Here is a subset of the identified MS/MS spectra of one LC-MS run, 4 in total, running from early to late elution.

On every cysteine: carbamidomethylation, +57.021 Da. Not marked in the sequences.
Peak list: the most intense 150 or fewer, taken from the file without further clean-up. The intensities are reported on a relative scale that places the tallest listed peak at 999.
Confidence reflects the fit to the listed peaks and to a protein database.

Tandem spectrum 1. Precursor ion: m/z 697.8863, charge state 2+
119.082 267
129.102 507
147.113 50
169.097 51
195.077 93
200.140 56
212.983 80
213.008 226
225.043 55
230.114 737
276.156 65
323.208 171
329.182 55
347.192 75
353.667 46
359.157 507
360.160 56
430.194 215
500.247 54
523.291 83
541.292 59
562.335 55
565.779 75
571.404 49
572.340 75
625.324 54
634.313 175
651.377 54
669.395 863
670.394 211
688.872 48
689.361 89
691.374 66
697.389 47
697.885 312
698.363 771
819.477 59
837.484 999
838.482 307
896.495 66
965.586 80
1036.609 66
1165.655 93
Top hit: TQEAKPAPPKAEK
Posterior probability: 0.99
Molecular formula: C61H103N17O20 | Mass error: +1.1 ppm | Intensity explained: 71% | Order not shown by the fragments: T1-Q2, P6-A7, P9-K10
Peaks accounted for:
129.102 y1-H2O
147.113 y1
169.097 int(PA)
200.140 int(AK)
230.114 b2
276.156 y2
323.208 int(PPK)
329.182 y3-H2O
347.192 y3
359.157 b3
360.160 b3 13C
430.194 b4
523.291 int(PPKAE)
562.335 int(PAPPKA)
572.340 y5
651.377 y6-H2O
669.395 y6
670.394 y6 13C
697.885 prec^2
819.477 y8-H2O
837.484 y8
838.482 y8 13C
965.586 y9
1036.609 y10
1165.655 y11

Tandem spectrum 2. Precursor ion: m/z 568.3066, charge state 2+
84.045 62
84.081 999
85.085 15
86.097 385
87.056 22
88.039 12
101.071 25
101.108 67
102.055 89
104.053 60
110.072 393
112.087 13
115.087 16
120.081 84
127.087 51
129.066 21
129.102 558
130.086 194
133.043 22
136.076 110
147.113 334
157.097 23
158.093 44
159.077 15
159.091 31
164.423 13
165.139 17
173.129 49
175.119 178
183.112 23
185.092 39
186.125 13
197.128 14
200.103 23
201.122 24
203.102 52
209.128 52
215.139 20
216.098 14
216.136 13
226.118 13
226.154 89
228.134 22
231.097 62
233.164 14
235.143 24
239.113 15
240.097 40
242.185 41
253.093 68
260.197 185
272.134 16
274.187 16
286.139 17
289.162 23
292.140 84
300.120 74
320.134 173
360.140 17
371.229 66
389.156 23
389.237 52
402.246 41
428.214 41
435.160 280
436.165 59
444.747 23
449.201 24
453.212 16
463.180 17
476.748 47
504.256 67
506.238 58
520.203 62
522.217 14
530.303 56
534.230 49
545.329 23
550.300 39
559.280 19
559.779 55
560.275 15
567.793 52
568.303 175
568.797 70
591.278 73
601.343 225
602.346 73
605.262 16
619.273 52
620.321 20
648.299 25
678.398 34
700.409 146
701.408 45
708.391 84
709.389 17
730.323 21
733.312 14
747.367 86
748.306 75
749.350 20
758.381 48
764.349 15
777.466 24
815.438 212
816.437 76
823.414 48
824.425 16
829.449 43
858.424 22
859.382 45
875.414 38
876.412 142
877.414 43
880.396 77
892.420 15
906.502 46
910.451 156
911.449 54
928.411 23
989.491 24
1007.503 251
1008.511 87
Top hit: KPSDYGVEIK
Posterior probability: 0.90
Molecular formula: C51H82N12O17 | Mass error: +5.8 ppm | Intensity explained: 55% | Order not shown by the fragments: none
Peaks accounted for:
84.045 immonium E-H2O
84.081 immonium K-NH3
85.085 immonium K-NH3 13C
86.097 immonium L/I
88.039 immonium D
101.108 a1
102.055 immonium E
129.102 y1-H2O
130.086 y1-NH3
136.076 immonium Y
147.113 y1
209.128 b2-NH3
226.154 b2
242.185 y2-H2O
260.197 y2
286.139 int(GVE)
300.120 int(PSD)
371.229 y3-H2O
389.237 y3
428.214 b4
449.201 int(YGVE)
463.180 int(PSDY)
504.256 y9^2
520.203 int(PSDYG)
545.329 y5
568.303 prec^2
591.278 b5
619.273 int(PSDYGV)
648.299 b6
708.391 y6
709.389 y6 13C
747.367 b7
823.414 y7
859.382 b8-NH3
876.412 b8
877.414 b8 13C
910.451 y8
911.449 y8 13C
989.491 b9
1007.503 y9
1008.511 y9 13C
Another precursor seems to contribute: TEEVKEVFR [z=2] - y1 175.119, b2 231.097, b3 360.140, y4 550.300, y6 777.466, y7 906.502

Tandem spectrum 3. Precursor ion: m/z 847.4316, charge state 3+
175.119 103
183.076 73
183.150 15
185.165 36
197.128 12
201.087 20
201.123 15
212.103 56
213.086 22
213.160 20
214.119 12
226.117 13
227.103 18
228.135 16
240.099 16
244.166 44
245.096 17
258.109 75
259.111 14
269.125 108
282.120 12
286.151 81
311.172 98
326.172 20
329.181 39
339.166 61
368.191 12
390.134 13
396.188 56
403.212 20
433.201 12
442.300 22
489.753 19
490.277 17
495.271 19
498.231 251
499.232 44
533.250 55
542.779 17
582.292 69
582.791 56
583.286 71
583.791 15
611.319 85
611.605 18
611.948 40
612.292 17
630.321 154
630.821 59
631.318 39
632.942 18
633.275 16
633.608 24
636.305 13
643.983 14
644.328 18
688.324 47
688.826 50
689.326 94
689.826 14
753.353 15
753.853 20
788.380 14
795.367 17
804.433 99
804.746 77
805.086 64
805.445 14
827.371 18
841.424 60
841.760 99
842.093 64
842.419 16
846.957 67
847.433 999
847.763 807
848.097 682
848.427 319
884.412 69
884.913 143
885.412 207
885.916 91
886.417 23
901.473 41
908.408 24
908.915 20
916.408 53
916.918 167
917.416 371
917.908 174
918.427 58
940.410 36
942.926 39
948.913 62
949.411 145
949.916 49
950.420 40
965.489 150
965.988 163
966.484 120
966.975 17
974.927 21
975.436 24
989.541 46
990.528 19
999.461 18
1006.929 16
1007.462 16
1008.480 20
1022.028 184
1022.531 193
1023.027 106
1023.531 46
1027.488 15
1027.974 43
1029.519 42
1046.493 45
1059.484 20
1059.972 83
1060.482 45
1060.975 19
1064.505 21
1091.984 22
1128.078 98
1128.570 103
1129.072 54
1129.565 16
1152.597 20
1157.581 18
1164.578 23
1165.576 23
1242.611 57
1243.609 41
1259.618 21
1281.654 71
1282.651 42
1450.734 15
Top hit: ERPDLPPIAYEPVLCTRPTCR
Posterior probability: 0.90
Molecular formula: C110H178N32O33S2 | Mass error: +2.1 ppm | Intensity explained: 56% | Order not shown by the fragments: E1-R2, P3-D4, I8-A9, P12-R17, P18-C20
Peaks accounted for:
175.119 y1
269.125 b2-NH3
286.151 b2
326.172 int(PDL)
403.212 b7^2
495.271 b9^2
498.231 b4
499.232 b4 13C
533.250 y4
611.319 b5
630.321 y10^2
630.821 y10^2 13C
631.318 y10^2 13C2
841.424 prec-H2O^3
841.760 prec-H2O^3 13C
842.093 prec-H2O^3 13C2
847.433 prec^3
847.763 prec^3 13C
848.097 prec^3 13C2
848.427 prec^3 13C3
901.473 b8-NH3
965.489 y16^2
965.988 y16^2 13C
966.484 y16^2 13C2
989.541 b9
1022.028 y17^2
1022.531 y17^2 13C
1023.027 y17^2 13C2
1023.531 y17^2 13C3
1046.493 y8-NH3
1128.078 y19^2
1152.597 b10
1242.611 y10-NH3
1243.609 y10-NH3 13C
1281.654 b11
1282.651 b11 13C

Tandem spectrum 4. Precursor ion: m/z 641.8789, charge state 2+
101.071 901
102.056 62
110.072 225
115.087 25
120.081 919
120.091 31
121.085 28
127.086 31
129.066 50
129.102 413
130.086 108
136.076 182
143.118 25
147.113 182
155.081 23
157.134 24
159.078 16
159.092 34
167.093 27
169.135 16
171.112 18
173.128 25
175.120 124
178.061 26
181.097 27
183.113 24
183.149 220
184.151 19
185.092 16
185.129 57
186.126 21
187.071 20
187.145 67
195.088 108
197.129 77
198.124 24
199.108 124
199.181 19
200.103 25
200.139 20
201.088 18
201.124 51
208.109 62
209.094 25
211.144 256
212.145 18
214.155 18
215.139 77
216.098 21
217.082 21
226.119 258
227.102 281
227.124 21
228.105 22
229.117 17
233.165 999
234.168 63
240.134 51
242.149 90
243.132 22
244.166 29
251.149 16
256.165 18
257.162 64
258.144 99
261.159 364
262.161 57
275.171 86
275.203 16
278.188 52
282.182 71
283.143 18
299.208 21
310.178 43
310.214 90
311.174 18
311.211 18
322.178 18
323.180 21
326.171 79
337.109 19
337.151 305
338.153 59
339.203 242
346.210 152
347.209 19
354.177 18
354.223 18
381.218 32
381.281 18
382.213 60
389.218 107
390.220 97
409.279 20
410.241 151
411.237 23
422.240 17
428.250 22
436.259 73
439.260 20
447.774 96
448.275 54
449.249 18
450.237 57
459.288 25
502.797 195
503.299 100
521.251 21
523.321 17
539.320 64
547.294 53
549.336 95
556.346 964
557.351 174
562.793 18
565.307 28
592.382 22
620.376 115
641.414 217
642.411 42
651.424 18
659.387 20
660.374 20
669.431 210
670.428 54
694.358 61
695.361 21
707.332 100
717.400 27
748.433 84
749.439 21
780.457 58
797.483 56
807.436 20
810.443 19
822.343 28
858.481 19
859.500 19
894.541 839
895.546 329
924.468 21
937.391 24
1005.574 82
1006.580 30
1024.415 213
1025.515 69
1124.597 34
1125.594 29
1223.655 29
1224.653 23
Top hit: FLQPQLPLAQK
Posterior probability: 0.99
Molecular formula: C61H99N15O15 | Mass error: -1.0 ppm | Intensity explained: 65% | Order not shown by the fragments: F1-L2
Peaks accounted for:
101.071 immonium Q
120.081 immonium F
121.085 immonium F 13C
129.102 y1-H2O
130.086 y1-NH3
147.113 y1
157.134 int(LA-CO)
183.149 int(LP-CO)
184.151 int(LP-CO) 13C
185.129 int(LA)
198.124 int(QP-CO)
200.103 int(AQ)
211.144 int(LP)
212.145 int(LP) 13C
214.155 int(LQ-CO)
226.119 int(QP)
227.124 int(QP) 13C
233.165 a2
234.168 a2 13C
242.149 int(LQ)
257.162 y2-H2O
258.144 y2-NH3
261.159 b2
262.161 b2 13C
275.171 y2
282.182 int(PLA)
339.203 int(LQP)
346.210 y3
354.177 int(QPQ)
389.218 b3
410.241 int(PLAQ)
439.260 y8-NH3^2
447.774 y8^2
448.275 y8^2 13C
459.288 y4
539.320 y5-NH3
549.336 int(PQLPL)
556.346 y5
557.351 y5 13C
620.376 int(PQLPLA)
669.431 y6
670.428 y6 13C
780.457 y7-NH3
797.483 y7
807.436 b7-NH3
894.541 y8
895.546 y8 13C
1005.574 y9-NH3
1006.580 y9-NH3 13C

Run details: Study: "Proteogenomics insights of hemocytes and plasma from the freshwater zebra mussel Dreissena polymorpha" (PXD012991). Sample organism: Dreissena polymorpha. The digesting enzyme was trypsin. Run on Q Exactive.